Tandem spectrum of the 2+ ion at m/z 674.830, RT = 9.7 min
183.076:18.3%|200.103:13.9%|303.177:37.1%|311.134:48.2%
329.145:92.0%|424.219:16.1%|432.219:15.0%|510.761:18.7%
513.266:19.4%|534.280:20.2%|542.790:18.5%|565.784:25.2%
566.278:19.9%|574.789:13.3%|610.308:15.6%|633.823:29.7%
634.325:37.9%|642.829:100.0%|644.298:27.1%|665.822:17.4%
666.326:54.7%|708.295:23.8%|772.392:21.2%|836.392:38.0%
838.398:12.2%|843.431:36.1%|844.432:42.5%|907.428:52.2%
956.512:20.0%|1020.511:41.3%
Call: EAQIAKM[+15.9949]EEQR, probability 0.99
Explained intensity: 79% | Bonds covered: 8 of 10 | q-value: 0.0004 | Observed mass: 1347.645 Da | Cleavage: one end was not made by the enzyme | Residues whose order the peaks leave open: M7-E8, Q10-R11
Identified fragments: b2-H2O = 183.076 | int. AQ = 200.103 | y2 = 303.177 | b3-H2O = 311.134 | b3 = 329.145 | b4-H2O = 424.219 | y3 = 432.219 | y8²⁺ = 510.761 | b5 = 513.266 | y9-CH4SO²⁺ = 542.790 | y9-H2O²⁺ = 565.784 | y9-NH3²⁺ = 566.278 | y9²⁺ = 574.789 | y10²⁺ = 610.308 | precursor-CH4SO²⁺ = 642.829 | y5-CH4SO = 644.298 | precursor-H2O²⁺ = 665.822 | y5 = 708.295 | y6-CH4SO = 772.392 | y6 = 836.392 | y7-CH4SO = 843.431 | y7 = 907.428 | y8-CH4SO = 956.512 | y8 = 1020.511

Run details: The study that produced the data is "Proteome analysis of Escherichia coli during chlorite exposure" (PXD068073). Taxon: Escherichia coli. Enzymatic digestion was performed using trypsin. Source instrument: Orbitrap Astral.